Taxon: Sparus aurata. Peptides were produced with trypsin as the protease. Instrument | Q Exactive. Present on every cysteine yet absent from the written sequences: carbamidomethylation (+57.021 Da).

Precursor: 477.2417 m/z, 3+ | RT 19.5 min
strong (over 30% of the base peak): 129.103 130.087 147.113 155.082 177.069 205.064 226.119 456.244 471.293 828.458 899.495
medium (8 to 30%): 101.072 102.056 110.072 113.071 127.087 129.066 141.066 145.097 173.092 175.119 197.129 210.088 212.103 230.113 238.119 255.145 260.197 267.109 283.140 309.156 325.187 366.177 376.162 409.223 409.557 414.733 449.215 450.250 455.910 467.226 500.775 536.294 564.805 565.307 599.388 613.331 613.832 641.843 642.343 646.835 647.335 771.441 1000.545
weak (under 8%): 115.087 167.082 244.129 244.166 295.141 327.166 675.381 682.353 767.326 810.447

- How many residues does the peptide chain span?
  Residue count: 15.

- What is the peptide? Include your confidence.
  M[Oxidation]GPGATAGGDKPNLK
Estimated confidence: very strong
Close rivals: none in contention

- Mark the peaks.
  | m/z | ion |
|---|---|
| 129.103 | y1-H2O |
| 130.087 | y1-NH3 |
| 141.066 | b2-CH4SO |
| 147.113 | y1 |
| 177.069 | a2 |
| 205.064 | b2 |
| 212.103 | int. GPG |
| 226.119 | int. PGA |
| 230.113 | int. GAT |
| 238.119 | b3-CH4SO |
| 244.129 | int. ATA |
| 260.197 | y2 |
| 283.140 | int. GPGA |
| 295.141 | b4-CH4SO |
| 325.187 | int. PNL |
| 327.166 | int. PGAT |
| 366.177 | b5-CH4SO |
| 409.223 | y13^3 |
| 409.557 | y13^3 13C |
| 414.733 | y8^2 |
| 450.250 | y9^2 |
| 455.910 | precursor-CH4SO^3 |
| 456.244 | precursor-CH4SO^3 13C |
| 467.226 | b6-CH4SO |
| 471.293 | y4 |
| 500.775 | y10^2 |
| 536.294 | y11^2 |
| 564.805 | y12^2 |
| 565.307 | y12^2 13C |
| 599.388 | y5 |
| 613.331 | y13^2 |
| 613.832 | y13^2 13C |
| 641.843 | y14^2 |
| 642.343 | y14^2 13C |
| 771.441 | y7 |
| 810.447 | y8-H2O |
| 828.458 | y8 |
| 899.495 | y9 |
| 1000.545 | y10 |